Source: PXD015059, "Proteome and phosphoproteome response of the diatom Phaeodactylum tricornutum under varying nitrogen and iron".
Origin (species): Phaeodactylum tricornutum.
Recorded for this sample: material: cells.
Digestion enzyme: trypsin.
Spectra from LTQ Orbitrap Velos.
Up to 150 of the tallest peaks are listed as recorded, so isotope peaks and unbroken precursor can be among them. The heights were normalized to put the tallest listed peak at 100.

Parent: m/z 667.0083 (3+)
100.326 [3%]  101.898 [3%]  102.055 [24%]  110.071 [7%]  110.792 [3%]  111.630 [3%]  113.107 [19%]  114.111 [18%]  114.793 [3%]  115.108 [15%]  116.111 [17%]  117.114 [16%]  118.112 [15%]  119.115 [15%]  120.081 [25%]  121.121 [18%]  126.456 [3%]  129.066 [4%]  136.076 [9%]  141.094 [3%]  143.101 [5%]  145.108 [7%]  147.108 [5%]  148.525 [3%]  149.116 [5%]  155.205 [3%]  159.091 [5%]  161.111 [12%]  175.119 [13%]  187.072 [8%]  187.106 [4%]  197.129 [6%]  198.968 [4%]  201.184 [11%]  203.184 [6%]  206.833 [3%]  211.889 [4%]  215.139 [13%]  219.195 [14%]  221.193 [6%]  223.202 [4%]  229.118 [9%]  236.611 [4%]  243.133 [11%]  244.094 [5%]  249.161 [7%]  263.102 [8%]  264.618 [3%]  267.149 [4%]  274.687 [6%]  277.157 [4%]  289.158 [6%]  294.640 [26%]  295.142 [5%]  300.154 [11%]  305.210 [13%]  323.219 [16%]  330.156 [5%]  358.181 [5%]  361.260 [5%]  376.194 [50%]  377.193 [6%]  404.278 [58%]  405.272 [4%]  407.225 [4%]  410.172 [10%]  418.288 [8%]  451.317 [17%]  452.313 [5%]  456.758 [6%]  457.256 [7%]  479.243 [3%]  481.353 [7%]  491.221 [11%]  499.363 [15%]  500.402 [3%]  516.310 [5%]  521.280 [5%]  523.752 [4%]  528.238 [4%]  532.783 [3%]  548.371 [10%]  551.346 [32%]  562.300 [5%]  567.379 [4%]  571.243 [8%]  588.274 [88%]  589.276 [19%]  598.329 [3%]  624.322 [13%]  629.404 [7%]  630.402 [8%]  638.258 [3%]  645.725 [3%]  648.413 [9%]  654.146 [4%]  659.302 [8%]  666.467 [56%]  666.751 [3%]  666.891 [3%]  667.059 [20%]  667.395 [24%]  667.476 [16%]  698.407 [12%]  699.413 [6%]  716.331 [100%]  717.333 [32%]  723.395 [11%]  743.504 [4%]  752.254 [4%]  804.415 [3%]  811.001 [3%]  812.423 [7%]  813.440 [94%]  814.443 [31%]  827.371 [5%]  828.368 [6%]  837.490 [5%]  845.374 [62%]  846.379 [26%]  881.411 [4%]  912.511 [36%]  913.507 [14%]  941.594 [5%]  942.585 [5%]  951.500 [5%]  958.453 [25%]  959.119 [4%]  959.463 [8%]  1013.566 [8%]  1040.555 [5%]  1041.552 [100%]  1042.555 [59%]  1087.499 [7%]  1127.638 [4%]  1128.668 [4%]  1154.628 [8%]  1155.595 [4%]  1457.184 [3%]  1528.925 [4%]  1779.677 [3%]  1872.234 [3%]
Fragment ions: y1 (175.119); y3 (289.158); y4 (376.194); y5 (491.221); y6 (588.274); y6^2 (294.640); y7 (659.302); y7^2 (330.156); y8 (716.331); y9 (845.374); y10 (958.453); y11 (1087.499); b1 (404.278); b2 (551.346); b3 (698.407); b4 (813.440); b5 (912.511); b6 (1041.552); b7 (1154.628); y4-H2O (358.181); y6-NH3 (571.243); y9-H2O (827.371); int GA (129.066); int EG (187.072); int EI-CO (215.139); int VE (229.118); int EI (243.133); int FD (263.102); int FF-CO (267.149); int FF (295.142); int IEG (300.154); int FFD (410.172); imm. E (102.055); cleaved tag (305.210); reporter ion (113.107); reporter ion (114.111); reporter ion (115.108); reporter ion (116.111); reporter ion (117.114); reporter ion (118.112); reporter ion (119.115); reporter ion (121.121); y6 13C (589.276); b3 13C (699.413); y8 13C (717.333); b4 13C (814.443); y9 13C (846.379); b5 13C (913.507); y10 13C (959.463); b6 13C (1042.555)
Proposed peptides:
- (itraq8)-VFFDVEIEGAPDSGGR - 0.99
Modifications: an iTRAQ 8-plex tag on the N-terminus
Intensity explained: 66%
Bonds covered: 14 of 15
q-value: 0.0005
Protein: Peptidyl-prolyl cis-trans isomerase (PHATR_18458, B5Y4H4)
Precursor neutral mass: 1998.003 Da
Order not fixed by the main ion series: none